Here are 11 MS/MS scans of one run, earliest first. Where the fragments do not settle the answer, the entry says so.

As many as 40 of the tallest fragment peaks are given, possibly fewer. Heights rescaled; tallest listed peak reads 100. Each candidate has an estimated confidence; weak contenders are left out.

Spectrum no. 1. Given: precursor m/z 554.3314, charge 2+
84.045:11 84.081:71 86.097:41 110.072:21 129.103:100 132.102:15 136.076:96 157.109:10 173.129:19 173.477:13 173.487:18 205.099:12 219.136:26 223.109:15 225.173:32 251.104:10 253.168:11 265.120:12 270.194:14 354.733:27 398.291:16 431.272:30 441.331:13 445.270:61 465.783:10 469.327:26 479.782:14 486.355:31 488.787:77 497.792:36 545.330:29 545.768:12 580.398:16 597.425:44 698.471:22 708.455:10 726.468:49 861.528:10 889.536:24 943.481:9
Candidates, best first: {"RLKAKEYSL": 0.99}
Error: +3.1 ppm
Matched intensity: 66%
Backbone bonds with an ion: 7 of 8
Neutral mass: 1106.648 Da
Peak annotations: 136.076 is imm(Y), 488.787 is b8^2+, 84.081 is imm(K-NH3), 445.270 is b7^2+, 726.468 is b6, 597.425 is b5, 86.097 is imm(L/I), 545.330 is precursor-H2O^2+, 354.733 is b6-H2O^2+, 469.327 is b4, 219.136 is y2, 889.536 is b7, 698.471 is a6, 398.291 is b3, 580.398 is b5-NH3, 223.109 is int. YS-CO, 132.102 is y1, 270.194 is b2, 479.782 is b8-H2O^2+, 441.331 is a4, 84.045 is imm(E-H2O), 253.168 is b2-NH3, 251.104 is int. YS, 708.455 is b6-H2O

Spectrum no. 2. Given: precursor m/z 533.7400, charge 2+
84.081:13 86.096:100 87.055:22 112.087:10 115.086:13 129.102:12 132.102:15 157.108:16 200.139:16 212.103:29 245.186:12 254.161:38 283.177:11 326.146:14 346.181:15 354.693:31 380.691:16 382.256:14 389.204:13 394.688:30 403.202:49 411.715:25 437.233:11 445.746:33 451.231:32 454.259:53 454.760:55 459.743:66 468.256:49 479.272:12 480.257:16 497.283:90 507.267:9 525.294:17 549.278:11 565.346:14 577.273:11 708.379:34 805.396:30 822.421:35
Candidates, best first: {"SM(ox)KDDLENV": 0.55}
Neutral mass: 1065.465 Da
Peak annotations: 86.096 is imm(L/I), 87.055 is imm(N), 84.081 is imm(K-NH3)
Looks chimeric with: RPKDPNNLL, 2+, precursor 533.80. Ions: 132.102 is y1, 245.186 is y2, 254.161 is b2, 382.256 is b3, 497.283 is b4, 708.379 is b6, 822.421 is b7

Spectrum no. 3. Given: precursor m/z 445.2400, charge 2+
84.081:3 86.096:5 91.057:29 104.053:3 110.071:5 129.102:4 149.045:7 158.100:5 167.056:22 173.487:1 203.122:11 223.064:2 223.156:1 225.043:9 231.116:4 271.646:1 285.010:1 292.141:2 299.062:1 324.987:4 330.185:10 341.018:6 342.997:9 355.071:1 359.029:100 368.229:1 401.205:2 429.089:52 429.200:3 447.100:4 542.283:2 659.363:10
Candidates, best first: {"MVPGHHIV": 0.45}
Neutral mass: 888.465 Da
Peak annotations: 203.122 is a2, 330.185 is y6^2+, 659.363 is y6, 86.096 is imm(L/I), 110.071 is imm(H), 231.116 is b2, 104.053 is imm(M), 368.229 is y3

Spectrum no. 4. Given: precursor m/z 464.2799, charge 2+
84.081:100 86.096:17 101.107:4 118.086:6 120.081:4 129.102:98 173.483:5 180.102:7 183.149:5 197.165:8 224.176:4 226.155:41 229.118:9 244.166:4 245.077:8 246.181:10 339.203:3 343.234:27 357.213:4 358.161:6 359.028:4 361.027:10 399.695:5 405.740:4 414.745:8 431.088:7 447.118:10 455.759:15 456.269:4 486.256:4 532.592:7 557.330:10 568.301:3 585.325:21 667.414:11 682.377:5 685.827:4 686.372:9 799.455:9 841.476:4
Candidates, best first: {"KLDEVPKV": 0.99}
Error: +1.7 ppm
Matched intensity: 47%
Backbone bonds with an ion: 7 of 7
Neutral mass: 926.545 Da
Peak annotations: 84.081 is imm(K-NH3), 343.234 is y3, 585.325 is b5, 86.096 is imm(L/I), 246.181 is y2, 557.330 is a5, 686.372 is y6, 799.455 is y7, 358.161 is int. LDE, 118.086 is y1, 682.377 is b6, 486.256 is b4, 101.107 is a1, 224.176 is b2-H2O, 357.213 is b3, 405.740 is b7^2+, 568.301 is b5-NH3, 339.203 is b3-H2O

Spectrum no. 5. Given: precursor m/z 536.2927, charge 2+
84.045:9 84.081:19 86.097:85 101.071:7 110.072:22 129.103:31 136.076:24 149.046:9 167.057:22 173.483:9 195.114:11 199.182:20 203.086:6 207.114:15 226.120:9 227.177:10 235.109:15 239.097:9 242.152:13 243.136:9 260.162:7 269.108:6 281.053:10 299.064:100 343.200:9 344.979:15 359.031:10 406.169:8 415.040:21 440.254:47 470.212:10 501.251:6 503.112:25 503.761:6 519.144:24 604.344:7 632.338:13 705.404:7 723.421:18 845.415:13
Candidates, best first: {"ILMHHPPQV": 0.90}
Error: +1.2 ppm
Matched intensity: 35%
Backbone bonds with an ion: 3 of 8
Neutral mass: 1070.571 Da
Peak annotations: 86.097 is imm(L/I), 440.254 is y4, 110.072 is imm(H), 199.182 is a2, 632.338 is b5, 845.415 is y7, 227.177 is b2, 84.045 is imm(Q-NH3), 343.200 is y3, 406.169 is int. MHH, 101.071 is imm(Q), 604.344 is a5

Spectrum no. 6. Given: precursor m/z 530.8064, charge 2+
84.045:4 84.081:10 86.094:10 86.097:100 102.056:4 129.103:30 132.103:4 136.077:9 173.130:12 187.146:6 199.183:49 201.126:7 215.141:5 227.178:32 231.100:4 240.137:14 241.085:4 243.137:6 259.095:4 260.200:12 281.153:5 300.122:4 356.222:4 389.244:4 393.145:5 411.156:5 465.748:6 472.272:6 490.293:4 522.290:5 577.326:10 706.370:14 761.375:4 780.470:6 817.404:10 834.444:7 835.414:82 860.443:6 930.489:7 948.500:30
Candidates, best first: {"ILEKQPAYV": 0.95}
Error: +1.7 ppm
Matched intensity: 45%
Backbone bonds with an ion: 4 of 8
Neutral mass: 1059.598 Da
Peak annotations: 86.097 is imm(L/I), 199.183 is a2, 227.178 is b2, 84.081 is imm(K-NH3), 136.077 is imm(Y), 834.444 is y7, 243.137 is int. LE, 780.470 is b7, 472.272 is b8^2+, 281.153 is y2, 215.141 is int. LE-CO, 356.222 is b3, 102.056 is imm(E), 84.045 is imm(E-H2O)
Looks chimeric with: ILEESTEKL, 2+, precursor 531.29. Ions: 132.103 is y1, 260.200 is y2, 389.244 is y3, 490.293 is y4, 577.326 is y5, 706.370 is y6, 835.414 is y7, 930.489 is b8, 948.500 is y8

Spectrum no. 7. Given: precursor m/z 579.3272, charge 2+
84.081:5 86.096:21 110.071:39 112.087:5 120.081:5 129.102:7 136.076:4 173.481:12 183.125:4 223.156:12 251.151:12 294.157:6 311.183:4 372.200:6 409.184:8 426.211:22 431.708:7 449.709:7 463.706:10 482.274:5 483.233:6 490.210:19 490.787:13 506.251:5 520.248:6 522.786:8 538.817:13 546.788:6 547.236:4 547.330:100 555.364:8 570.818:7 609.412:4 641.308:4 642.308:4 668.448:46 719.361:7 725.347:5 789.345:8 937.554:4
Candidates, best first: {"RAM(ox)DGPRLLL": 0.60}
Neutral mass: 1156.640 Da
Peak annotations: 547.330 is precursor-CH4SO^2+, 668.448 is y6, 426.211 is b4-CH4SO, 86.096 is imm(L/I), 490.210 is b4, 570.818 is precursor-NH3^2+, 483.233 is b5-CH4SO, 112.087 is imm(R-NH3), 311.183 is b3-CH4SO, 547.236 is b5

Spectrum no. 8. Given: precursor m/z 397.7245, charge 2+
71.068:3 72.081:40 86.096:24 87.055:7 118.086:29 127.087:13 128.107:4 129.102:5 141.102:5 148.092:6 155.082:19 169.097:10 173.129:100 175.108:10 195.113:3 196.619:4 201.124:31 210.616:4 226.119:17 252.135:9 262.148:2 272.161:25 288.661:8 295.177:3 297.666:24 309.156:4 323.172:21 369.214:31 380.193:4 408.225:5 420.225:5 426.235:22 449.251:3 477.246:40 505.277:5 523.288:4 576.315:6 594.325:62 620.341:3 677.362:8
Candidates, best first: {"SLPAGPPGV": 0.85, "TVGPAPPGV": 0.15}
The evidence is split between these peptides.
Error: +1.3 ppm
Matched intensity: 87%
Backbone bonds with an ion: 6 of 8
Neutral mass: 793.434 Da
Peak annotations, taking the likeliest candidate: 173.129 is a2, 594.325 is y7, 72.081 is imm(V), 477.246 is int. PAGPPG, 369.214 is b4, 201.124 is b2, 118.086 is y1, 272.161 is y3, 86.096 is imm(L/I), 426.235 is b5, 323.172 is int. PAGP, 155.082 is int. GP, 226.119 is int. PAG, 127.087 is int. GP-CO, 175.108 is y2, 169.097 is int. PA, 252.135 is int. GPP, 677.362 is b8, 505.277 is b6-H2O, 408.225 is b5-H2O, 141.102 is int. PA-CO, 420.225 is int. PAGPP, 523.288 is b6, 309.156 is int. GPPG, 620.341 is b7, 195.113 is int. PP

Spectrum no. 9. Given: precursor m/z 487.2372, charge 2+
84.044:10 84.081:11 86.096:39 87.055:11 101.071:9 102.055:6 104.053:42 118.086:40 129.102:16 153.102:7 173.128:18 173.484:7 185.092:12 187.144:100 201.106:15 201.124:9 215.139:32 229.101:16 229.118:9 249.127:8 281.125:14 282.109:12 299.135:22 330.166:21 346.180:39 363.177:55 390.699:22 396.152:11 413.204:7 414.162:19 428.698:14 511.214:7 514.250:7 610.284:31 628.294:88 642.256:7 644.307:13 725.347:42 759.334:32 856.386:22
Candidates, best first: {"TIDPSNPMV": 0.99}
Error: +1.2 ppm
Matched intensity: 76%
Backbone bonds with an ion: 6 of 8
Neutral mass: 972.460 Da
Peak annotations: 187.144 is a2, 628.294 is b6, 104.053 is imm(M), 725.347 is b7, 118.086 is y1, 86.096 is imm(L/I), 346.180 is y3, 215.139 is b2, 759.334 is y7, 610.284 is b6-H2O, 856.386 is b8, 299.135 is int. PSN, 330.166 is b3, 414.162 is int. DPSN, 229.101 is int. PM, 201.106 is int. PM-CO, 281.125 is int. PSN-H2O, 644.307 is y6, 185.092 is int. PS, 87.055 is imm(N), 229.118 is int. ID, 201.124 is int. ID-CO, 249.127 is y2, 514.250 is b5, 413.204 is int. IDPS

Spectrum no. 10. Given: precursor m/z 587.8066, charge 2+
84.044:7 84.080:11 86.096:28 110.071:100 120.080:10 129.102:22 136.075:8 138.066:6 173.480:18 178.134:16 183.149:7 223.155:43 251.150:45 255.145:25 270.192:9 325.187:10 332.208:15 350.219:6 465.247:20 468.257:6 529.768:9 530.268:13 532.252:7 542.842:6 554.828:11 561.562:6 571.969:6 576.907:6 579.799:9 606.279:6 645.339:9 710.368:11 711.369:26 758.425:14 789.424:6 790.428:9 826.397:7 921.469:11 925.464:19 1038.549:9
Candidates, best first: {"HLVDPLNMHV": 0.99}
Error: +1.9 ppm
Matched intensity: 51%
Backbone bonds with an ion: 5 of 9
Neutral mass: 1173.599 Da
Peak annotations: 110.071 is imm(H), 251.150 is b2, 223.155 is a2, 86.096 is imm(L/I), 255.145 is y2, 465.247 is b4, 332.208 is b3-H2O, 710.368 is y6, 325.187 is int. PLN, 350.219 is b3, 789.424 is b7

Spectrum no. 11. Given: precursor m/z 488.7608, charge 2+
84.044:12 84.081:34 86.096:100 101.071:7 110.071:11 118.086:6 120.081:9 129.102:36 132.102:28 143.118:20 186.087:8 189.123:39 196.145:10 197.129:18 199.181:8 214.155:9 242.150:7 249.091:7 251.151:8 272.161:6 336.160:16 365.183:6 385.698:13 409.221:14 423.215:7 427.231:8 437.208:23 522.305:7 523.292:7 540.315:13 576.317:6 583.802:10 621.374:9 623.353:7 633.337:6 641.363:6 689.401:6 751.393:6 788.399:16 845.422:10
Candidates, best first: {"QLANITM(ox)GL": 0.99}
Error: +1.2 ppm
Matched intensity: 61%
Backbone bonds with an ion: 6 of 8
Neutral mass: 975.507 Da
Peak annotations: 86.096 is imm(L/I), 189.123 is y2, 132.102 is y1, 437.208 is y4, 788.399 is b7, 336.160 is y3, 409.221 is b4-H2O, 540.315 is b5, 84.044 is imm(Q-NH3), 845.422 is b8, 214.155 is a2, 427.231 is b4, 186.087 is int. AN, 242.150 is b2, 101.071 is a1, 623.353 is b6-H2O, 522.305 is b5-H2O, 523.292 is b5-NH3, 249.091 is int. TM(ox), 641.363 is b6, 272.161 is y3-CH4SO

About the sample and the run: The sample is from Homo sapiens. Sample details: run type: fraction series; strain: SK-N-MC expressing HLA-A*02:01; material: cells; health: Ewing sarcoma; treatment: interferon gamma; dose: 100 IU/mL; time: 24 h; extract: HLA class I peptides (bb7.2 immunoprecipitation); fraction: 5. The spectra come from peptides that were not subjected to protease digestion. For these measurements the instrument was Orbitrap Fusion and fragmentation was done by HCD.